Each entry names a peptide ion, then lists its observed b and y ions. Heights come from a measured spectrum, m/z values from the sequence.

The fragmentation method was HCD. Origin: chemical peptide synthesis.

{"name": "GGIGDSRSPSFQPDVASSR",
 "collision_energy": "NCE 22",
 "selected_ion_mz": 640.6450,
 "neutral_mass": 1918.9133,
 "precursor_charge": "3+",
 "ms2": {"228.134": [6, "b3"],"262.151": [2, "y2"],"285.156": [4, "b4"],"349.183": [3, "y3"],"366.188": [54, "y7++"],"400.183": [2, "b5"],"420.220": [9, "y4"],"430.217": [3, "y8++"],"457.720": [2, "b10++"],"503.751": [2, "y9++"],"519.289": [6, "y5"],"531.254": [8, "b11++"],"595.283": [66, "b12++"],"595.794": [40, "y11++"],"634.315": [32, "y6"],"639.310": [3, "y12++"],"643.316": [3, "b7"],"701.323": [2, "b14++"],"717.360": [2, "y13++"],"730.348": [5, "b8"],"731.368": [100, "y7"],"750.857": [5, "b15++"],"760.876": [11, "y14++"],"786.376": [2, "b16++"],"818.390": [7, "y15++"],"846.900": [36, "y16++"],"859.427": [7, "y8"],"914.433": [4, "b10"],"1061.501": [9, "b11"],"1189.560": [14, "b12"],"1190.580": [8, "y11"]}}

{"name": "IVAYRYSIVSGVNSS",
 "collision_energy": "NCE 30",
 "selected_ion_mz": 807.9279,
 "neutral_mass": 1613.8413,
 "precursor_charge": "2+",
 "ms2": {"106.050": [3, "y1"],"193.082": [22, "y2"],"213.160": [32, "b2"],"284.197": [10, "b3"],"307.125": [36, "y3"],"406.193": [3, "y4"],"463.215": [5, "y5"],"483.774": [4, "b8++"],"533.308": [6, "b9++"],"550.247": [16, "y6"],"576.824": [5, "b10++"],"603.361": [14, "b5"],"605.335": [3, "b11++"],"649.315": [10, "y7"],"654.869": [2, "b12++"],"711.891": [3, "b13++"],"755.407": [11, "b14++"],"766.425": [7, "b6"],"853.457": [27, "b7"],"966.541": [58, "b8"],"1065.609": [100, "b9"],"1152.641": [33, "b10"],"1168.596": [5, "y11"],"1209.663": [66, "b11"],"1308.731": [67, "b12"],"1331.659": [5, "y12"],"1402.696": [19, "y13"],"1422.774": [11, "b13"]}}

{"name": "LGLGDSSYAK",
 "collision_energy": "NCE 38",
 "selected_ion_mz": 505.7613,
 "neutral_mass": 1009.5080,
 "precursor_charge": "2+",
 "ms2": {"147.113": [40, "y1"],"171.113": [52, "b2"],"218.150": [34, "y2"],"381.213": [33, "y3"],"420.709": [2, "y8++"],"456.245": [2, "b5"],"468.245": [19, "y4"],"555.277": [44, "y5"],"670.304": [19, "y6"],"727.326": [100, "y7"],"840.410": [19, "y8"],"897.431": [59, "y9"]}}

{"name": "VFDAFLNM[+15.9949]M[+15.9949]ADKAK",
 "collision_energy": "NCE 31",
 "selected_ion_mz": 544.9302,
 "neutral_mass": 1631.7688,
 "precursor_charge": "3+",
 "ms2": {"147.113": [29, "y1"],"218.150": [22, "y2"],"247.144": [35, "b2"],"346.245": [25, "y3"],"362.171": [17, "b3"],"433.208": [2, "b4"],"461.272": [10, "y4"],"470.715": [12, "y8++"],"527.257": [30, "y9++"],"532.309": [10, "y5"],"600.791": [44, "y10++"],"636.310": [43, "y11++"],"679.344": [15, "y6"],"693.823": [100, "y12++"],"767.357": [57, "y13++"],"807.404": [4, "b7"],"826.380": [15, "y7"],"940.423": [41, "y8"],"1053.507": [24, "y9"]}}

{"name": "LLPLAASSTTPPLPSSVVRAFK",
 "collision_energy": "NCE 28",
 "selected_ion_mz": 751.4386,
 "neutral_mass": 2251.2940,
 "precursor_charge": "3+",
 "ms2": {"147.113": [3, "y1"],"227.175": [26, "b2"],"294.181": [1, "y2"],"324.228": [9, "b3"],"360.232": [1, "y6++"],"365.218": [1, "y3"],"403.748": [1, "y7++"],"437.312": [4, "b4"],"495.790": [47, "y9++"],"508.349": [10, "b5"],"521.319": [2, "y4"],"579.386": [7, "b6"],"600.859": [2, "y11++"],"620.388": [3, "y5"],"649.385": [100, "y12++"],"666.419": [2, "b7"],"699.909": [16, "y13++"],"719.456": [2, "y6"],"750.433": [13, "y14++"],"753.451": [2, "b8"],"793.949": [20, "y15++"],"806.488": [2, "y7"],"837.465": [36, "y16++"],"872.983": [34, "y17++"],"893.520": [3, "y8"],"908.502": [44, "y18++"],"965.044": [9, "y19++"],"990.573": [23, "y9"],"1013.570": [49, "y20++"],"1103.657": [1, "y10"],"1200.710": [4, "y11"],"1297.763": [11, "y12"],"1398.810": [1, "y13"]}}